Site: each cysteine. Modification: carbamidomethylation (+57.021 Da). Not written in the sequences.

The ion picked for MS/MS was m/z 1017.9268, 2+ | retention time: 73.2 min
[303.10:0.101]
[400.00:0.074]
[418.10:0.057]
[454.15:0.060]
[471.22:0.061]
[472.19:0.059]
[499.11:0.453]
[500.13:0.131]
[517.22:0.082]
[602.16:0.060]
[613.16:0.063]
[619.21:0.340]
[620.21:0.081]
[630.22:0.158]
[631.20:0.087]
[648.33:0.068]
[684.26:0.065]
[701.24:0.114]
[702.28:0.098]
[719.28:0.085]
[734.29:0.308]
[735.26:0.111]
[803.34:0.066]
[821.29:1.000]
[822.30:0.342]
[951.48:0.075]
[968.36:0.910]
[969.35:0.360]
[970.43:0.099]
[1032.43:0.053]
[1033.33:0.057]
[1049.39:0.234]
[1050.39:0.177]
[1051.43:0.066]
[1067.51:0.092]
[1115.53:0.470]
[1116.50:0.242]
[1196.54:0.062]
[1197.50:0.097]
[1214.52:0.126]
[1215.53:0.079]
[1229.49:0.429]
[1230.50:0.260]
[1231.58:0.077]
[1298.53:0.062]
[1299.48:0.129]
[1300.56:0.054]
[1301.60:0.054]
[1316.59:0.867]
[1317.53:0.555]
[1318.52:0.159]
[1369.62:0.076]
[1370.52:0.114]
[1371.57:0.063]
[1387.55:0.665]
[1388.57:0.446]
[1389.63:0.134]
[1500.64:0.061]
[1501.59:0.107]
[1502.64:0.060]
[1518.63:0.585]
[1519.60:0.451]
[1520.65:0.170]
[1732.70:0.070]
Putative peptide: ESSNVMASNFFSDSNDQR [99%]
Modifications: none
Monoisotopic mass: 2033.8385 Da
Error: +0.3 ppm
Backbone bonds with an ion: 10 of 17
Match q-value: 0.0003
Source protein: DUF2714 domain-containing protein (mhp481, Q600H4)
Protein positions: 103-120
Protein's organism: Mesomycoplasma hyopneumoniae
Precursor neutral mass: 2033.839 Da
Order not fixed by the main ion series: E1-V5, S14-D16, Q17-R18
Ion assignments: 821.29 = y7; 968.36 = y8; 1316.59 = y11; 1387.55 = y12; 1518.63 = y13; 1317.53 = y11 M+1; 1115.53 = y9; 499.11 = b5-H2O; 1519.60 = y13 M+1; 1388.57 = y12 M+1; 1229.49 = y10; 969.35 = y8 M+1; 822.30 = y7 M+1; 619.21 = y5; 734.29 = y6; 1230.50 = y10 M+1; 1116.50 = y9 M+1; 1049.39 = b10-H2O; 630.22 = b6-H2O; 1299.48 = y11-NH3; 1214.52 = b11; 1370.52 = y12-NH3; 701.24 = b7-H2O; 735.26 = y6 M+1; 1501.59 = y13-NH3; 303.10 = y2; 1197.50 = b11-NH3; 1067.51 = b10; 719.28 = b7; 517.22 = b5; 1215.53 = b11 M+1; 1369.62 = y12-H2O; 951.48 = y8-NH3; 1732.70 = b16; 648.33 = b6; 803.34 = y7-H2O; 1371.57 = y12-NH3 M+1; 1196.54 = b11-H2O; 1298.53 = y11-H2O; 1500.64 = y13-H2O; 602.16 = y5-NH3; 1502.64 = y13-NH3 M+1; 1301.60 = b12; 1300.56 = y11-NH3 M+1

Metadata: Organisms in this study: Mesomycoplasma hyopneumoniae 232 and Mycoplasma feriruminatoris. Sample details: strain: 232; material: cells; medium: Hayflick medium without glucose with 0.5% sodium pyruvate; time: 48 h growth. Protease used: trypsin. Spectra were recorded on LTQ Orbitrap Velos using CID fragmentation. Fragment tolerance: 0.5 m/z.